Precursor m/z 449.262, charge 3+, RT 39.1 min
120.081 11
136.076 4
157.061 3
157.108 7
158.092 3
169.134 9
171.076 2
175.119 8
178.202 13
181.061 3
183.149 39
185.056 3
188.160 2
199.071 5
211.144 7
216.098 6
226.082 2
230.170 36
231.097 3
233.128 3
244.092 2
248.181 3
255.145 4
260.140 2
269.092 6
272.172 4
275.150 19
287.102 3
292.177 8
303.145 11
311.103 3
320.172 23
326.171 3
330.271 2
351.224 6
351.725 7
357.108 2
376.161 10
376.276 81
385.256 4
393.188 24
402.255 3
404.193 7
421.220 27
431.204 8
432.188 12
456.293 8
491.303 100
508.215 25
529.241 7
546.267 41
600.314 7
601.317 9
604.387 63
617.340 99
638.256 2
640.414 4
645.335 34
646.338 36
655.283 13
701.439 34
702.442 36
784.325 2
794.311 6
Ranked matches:
1. RYEPVPLDK(+229.16) - 99%
Chemical formula: C59[13C]4H101N14[15N]O17 | Calculated mass: 1344.7604 Da | Intensity explained: 66% | Bond coverage: 6 of 8 | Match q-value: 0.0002
Interpreted peaks: [(136.08, "Imm-Y"), (183.15, "internal PL-28"), (211.14, "internal PL"), (230.17, "tag ion"), (292.18, "a2"), (303.15, "b2-17"), (320.17, "b2"), (326.17, "internal EPV"), (351.22, "y4^2"), (376.28, "y1"), (421.22, "a3"), (431.20, "b3-18"), (432.19, "b3-17"), (491.30, "y2"), (529.24, "b4-17"), (546.27, "b4"), (604.39, "y3"), (617.34, "a5"), (645.34, "b5"), (701.44, "y4")]

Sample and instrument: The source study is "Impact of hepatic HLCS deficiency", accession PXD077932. The biological source of the sample is Mus musculus. Recorded for this sample: run type: fraction series; material: liver; genotype: Hlcs floxed; time: 24 h fasted; tmt mix: eGFP-injected control and iCre-injected Hlcs liver knockout; fraction: 23. Cleaved with trypsin. How were the spectra acquired? On Orbitrap Fusion Lumos, using HCD.